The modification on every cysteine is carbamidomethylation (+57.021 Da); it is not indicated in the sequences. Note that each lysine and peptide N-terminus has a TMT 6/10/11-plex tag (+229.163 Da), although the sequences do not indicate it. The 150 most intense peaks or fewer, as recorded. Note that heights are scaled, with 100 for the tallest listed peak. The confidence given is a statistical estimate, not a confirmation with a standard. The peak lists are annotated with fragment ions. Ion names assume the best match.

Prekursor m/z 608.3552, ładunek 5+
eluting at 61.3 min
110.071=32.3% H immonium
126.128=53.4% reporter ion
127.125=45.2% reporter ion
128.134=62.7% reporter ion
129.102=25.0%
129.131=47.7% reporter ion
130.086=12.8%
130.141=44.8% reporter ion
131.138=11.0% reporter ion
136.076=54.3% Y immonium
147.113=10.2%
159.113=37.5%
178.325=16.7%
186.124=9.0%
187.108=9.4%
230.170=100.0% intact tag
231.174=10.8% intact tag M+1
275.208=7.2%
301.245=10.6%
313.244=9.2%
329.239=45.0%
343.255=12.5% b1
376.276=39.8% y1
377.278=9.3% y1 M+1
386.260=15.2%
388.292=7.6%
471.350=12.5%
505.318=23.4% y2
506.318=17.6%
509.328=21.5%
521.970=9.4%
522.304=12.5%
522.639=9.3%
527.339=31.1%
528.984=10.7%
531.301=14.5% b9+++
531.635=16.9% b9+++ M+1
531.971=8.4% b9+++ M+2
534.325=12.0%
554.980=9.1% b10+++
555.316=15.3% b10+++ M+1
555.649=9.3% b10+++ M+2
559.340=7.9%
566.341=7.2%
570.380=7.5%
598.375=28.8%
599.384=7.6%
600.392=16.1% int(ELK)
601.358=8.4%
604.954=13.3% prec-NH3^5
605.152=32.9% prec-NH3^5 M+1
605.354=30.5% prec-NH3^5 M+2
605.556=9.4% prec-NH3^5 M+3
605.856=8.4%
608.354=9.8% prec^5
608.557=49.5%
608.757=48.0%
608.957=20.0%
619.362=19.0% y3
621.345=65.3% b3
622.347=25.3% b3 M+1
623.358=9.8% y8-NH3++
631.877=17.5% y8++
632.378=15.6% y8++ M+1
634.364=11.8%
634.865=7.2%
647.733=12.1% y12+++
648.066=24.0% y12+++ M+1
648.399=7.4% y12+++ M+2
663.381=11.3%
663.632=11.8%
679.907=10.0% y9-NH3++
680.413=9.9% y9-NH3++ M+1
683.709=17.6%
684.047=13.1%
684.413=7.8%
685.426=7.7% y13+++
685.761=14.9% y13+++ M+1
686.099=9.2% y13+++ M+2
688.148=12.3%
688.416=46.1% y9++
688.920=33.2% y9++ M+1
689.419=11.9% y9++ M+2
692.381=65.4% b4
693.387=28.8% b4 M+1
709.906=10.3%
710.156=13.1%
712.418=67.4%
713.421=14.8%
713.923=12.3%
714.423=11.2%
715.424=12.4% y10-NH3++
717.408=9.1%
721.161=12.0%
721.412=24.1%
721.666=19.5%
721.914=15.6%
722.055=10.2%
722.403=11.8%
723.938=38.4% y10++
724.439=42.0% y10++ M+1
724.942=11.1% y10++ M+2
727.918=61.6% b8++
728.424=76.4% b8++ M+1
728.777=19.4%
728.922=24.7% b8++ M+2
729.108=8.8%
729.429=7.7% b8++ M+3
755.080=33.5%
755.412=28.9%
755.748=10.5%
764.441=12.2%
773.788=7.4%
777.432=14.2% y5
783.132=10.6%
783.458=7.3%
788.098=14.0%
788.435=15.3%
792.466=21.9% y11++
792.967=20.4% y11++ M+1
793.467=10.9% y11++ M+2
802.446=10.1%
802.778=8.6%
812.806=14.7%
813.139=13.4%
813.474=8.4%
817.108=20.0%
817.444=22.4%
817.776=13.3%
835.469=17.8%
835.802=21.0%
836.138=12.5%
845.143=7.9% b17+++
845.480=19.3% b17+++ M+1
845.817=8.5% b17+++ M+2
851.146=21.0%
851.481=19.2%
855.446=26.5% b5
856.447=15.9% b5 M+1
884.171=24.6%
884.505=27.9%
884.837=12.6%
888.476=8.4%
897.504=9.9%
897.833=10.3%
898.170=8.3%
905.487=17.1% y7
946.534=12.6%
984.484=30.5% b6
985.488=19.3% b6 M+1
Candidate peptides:
#1 LYDAYELKHALKGAGTNEK (secure, 99%)
Chemical formula: C127[13C]16H229N29[15N]4O38
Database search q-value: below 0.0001
Protein match: Annexin A5 (ANXA5, P08758)
Observed mass: 3036.740 Da
Order taken from the database: Y2-D3, G13-A14, G15-T16

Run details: Species of origin: Homo sapiens. Sample conditions: material: cultured cells. The proteins had been digested by trypsin. Fragment spectra were generated by HCD and measured on Orbitrap Fusion Lumos.